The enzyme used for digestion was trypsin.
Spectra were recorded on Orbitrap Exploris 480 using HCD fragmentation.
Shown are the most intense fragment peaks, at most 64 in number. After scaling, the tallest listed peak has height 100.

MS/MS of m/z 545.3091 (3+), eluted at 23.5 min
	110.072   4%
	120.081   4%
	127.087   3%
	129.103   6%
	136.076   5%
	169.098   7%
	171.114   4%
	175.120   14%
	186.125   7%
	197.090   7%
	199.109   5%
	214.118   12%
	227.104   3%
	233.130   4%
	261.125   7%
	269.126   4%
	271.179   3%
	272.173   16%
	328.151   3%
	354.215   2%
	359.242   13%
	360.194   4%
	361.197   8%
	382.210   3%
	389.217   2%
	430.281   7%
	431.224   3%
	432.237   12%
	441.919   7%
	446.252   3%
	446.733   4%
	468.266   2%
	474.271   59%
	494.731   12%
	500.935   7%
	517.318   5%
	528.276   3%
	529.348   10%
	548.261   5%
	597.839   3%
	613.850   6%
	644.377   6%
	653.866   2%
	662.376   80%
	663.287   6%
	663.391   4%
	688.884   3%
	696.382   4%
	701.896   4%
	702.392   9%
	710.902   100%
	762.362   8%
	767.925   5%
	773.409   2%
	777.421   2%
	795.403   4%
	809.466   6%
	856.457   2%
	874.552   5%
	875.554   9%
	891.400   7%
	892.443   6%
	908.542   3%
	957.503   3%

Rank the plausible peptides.
VNPPLRTPDDVAALR
Estimated confidence: high

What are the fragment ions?
175.12 (y1) | 359.24 (y3) | 430.28 (y4) | 529.35 (y5) | 644.38 (y6) | 856.46 (y8) | 957.50 (y9) | 613.85 (y11++) | 662.38 (y12++) | 441.92 (y12+++) | 710.90 (y13++) | 474.27 (y13+++) | 767.93 (y14++) | 214.12 (b2) | 271.18 (y2-NH3) | 653.87 (y12-NH3++) | 701.90 (y13-H2O++) | 702.39 (y13-NH3++) | 197.09 (b2-NH3) | 186.13 (a2) | 171.11 (internal VA) | 199.11 (internal TP)